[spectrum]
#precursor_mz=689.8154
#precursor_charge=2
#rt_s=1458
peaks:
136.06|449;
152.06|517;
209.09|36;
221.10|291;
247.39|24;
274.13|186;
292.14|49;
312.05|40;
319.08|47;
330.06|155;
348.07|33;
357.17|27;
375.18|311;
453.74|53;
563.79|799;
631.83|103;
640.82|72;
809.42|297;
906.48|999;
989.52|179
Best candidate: GPHT[+79.9663]PPPPGAAGSR
Confidence: 0.90
Mods: phosphorylation on T4
Elemental formula: C56H88N19O20P
Calculated monoisotopic mass: 1377.6191 Da
Precursor error: -2.0 ppm
Backbone bonds with an ion: 3 of 13
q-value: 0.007
Protein: Protein Noxp20 (Fam114a1, Q9D281)
Observed mass: 1377.616 Da
Order not shown by the fragments: G1-H3, P6-R14
Identified fragments: y9 809.42; y10 906.48; y10²⁺ 453.74; b3 292.14; y11-H3PO4 989.52; y12-H3PO4²⁺ 563.79; b3-H2O 274.13; b4-H3PO4 375.18; parent-H3PO4²⁺ 640.82; int. HT[+79.9663] 319.08

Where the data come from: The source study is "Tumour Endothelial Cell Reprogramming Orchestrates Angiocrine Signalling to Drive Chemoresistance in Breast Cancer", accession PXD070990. Material from Mus musculus was analysed. The sample: strain: MMTV-PyMT tumour-derived cancer cells; material: cultured tumour epithelial cells; time: 2 days; extract: phosphopeptides (TiO2 enrichment). Enzyme used for proteolysis: trypsin. MS used: Q Exactive.